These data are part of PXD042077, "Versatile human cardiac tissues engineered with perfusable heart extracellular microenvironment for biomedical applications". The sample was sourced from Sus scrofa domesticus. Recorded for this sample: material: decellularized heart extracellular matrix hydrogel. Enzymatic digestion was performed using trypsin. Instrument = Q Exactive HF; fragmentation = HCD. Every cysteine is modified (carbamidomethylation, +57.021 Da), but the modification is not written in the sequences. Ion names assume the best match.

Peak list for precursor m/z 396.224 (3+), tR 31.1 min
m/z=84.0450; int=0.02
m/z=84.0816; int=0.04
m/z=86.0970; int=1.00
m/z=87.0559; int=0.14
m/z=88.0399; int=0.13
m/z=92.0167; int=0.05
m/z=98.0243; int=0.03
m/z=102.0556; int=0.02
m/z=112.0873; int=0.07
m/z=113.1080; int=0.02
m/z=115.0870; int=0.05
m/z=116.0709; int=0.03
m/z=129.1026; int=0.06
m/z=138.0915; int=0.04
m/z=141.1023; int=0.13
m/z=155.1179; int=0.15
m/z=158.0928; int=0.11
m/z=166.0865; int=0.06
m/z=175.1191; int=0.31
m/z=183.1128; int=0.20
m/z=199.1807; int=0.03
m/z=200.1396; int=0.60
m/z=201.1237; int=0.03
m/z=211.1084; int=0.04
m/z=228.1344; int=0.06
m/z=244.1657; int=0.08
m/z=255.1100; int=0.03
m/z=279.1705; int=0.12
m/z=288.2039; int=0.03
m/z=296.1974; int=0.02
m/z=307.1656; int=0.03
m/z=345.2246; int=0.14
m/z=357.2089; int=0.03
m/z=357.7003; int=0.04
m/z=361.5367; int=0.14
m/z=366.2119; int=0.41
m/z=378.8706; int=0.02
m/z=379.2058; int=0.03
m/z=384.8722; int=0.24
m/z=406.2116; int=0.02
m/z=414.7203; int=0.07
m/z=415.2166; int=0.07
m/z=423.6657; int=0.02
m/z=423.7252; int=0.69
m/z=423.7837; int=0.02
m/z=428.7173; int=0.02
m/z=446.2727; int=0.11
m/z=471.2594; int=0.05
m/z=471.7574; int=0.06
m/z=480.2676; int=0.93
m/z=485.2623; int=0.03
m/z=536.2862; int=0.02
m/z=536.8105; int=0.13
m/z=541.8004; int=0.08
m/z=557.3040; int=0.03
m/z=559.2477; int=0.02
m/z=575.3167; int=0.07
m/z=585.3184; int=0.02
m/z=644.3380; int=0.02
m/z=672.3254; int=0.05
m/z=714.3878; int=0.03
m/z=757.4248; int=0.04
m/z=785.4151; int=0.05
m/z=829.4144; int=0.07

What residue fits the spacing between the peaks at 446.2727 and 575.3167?
The residue mass of glutamate (E) is 129.0426, which matches the gap of 129.0440.

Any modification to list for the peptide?
No.

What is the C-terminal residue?
Arginine, i.e. R.

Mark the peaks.
175.1191 (y1+); 288.2039 (y2+); 345.2246 (y3+); 446.2727 (y4+); 575.3167 (y5+); 366.2119 (y6++); 423.7252 (y7++); 480.2676 (y8++); 536.8105 (y9++); 228.1344 (b2+); 158.0928 (y1-NH3+); 557.3040 (y5-H2O+); 714.3878 (y6-NH3+); 357.2089 (y6-H2O++); 357.7003 (y6-NH3++); 829.4144 (y7-NH3+); 414.7203 (y7-H2O++); 415.2166 (y7-NH3++); 471.2594 (y8-H2O++); 471.7574 (y8-NH3++); 211.1084 (b2-NH3+); 87.0559 (a1+); 200.1396 (a2+); 84.0450 (imm E-H2O); 86.0970 (imm L/I); 88.0399 (imm D); 102.0556 (imm E); 112.0873 (imm R-NH3)

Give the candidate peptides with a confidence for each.
NLIDRETGLR
How sure: 99%